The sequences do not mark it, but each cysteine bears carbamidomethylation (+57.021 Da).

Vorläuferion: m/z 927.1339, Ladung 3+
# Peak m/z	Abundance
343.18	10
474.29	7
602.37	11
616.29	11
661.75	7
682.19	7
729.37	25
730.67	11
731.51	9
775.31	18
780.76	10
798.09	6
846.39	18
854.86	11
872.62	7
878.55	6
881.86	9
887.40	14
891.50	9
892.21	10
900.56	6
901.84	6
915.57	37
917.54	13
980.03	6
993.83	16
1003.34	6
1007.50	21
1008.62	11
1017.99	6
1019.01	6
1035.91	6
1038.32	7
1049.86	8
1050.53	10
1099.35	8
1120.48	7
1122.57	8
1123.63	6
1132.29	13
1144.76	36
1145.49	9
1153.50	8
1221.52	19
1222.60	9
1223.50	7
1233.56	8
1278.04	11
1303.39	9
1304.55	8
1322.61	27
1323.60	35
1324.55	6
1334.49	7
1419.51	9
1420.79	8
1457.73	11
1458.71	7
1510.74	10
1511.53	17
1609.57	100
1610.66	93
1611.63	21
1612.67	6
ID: PAPASEEPVETLTPDLDEISTLDALR (prob. 90%)
Modifications: none
Formula: C120H195N29O46
Calculated mass: 2778.3811 Da
Precursor mass error: -0.4 ppm
Matched intensity: 30%
Source protein: Flotillin family protein (B2M23_17155, A0AAC9QX03)
Protein's organism: Eubacterium limosum
Peak annotations: 1144.76 (b22-H2O++), 1322.61 (b13+), 729.37 (y13++), 1007.50 (b10+), 1221.52 (b12+), 775.31 (y7+), 993.83 (b19-H2O++), 887.40 (y16++), 1457.73 (y13+), 1008.62 (b10+ isotope), 1222.60 (b12+ isotope), 1419.51 (b14+), 1303.39 (b25++), 881.86 (b17++), 1153.50 (b22++), 682.19 (b7+), 474.29 (y4+), 661.75 (b13++), 1458.71 (y13+ isotope)

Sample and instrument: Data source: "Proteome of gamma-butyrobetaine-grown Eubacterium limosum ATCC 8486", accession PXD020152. The sample derives from Eubacterium limosum. Conditions of this sample: strain: ATCC 8486; genome: CP019962.1; material: cells; treatment: gamma-butyrobetaine as growth substrate; dose: 50 mM; medium: defined anaerobic low salt medium. The enzyme used for digestion was trypsin. MS/MS acquired on Orbitrap Fusion. MS2 resolution: low (0.5 m/z tolerance).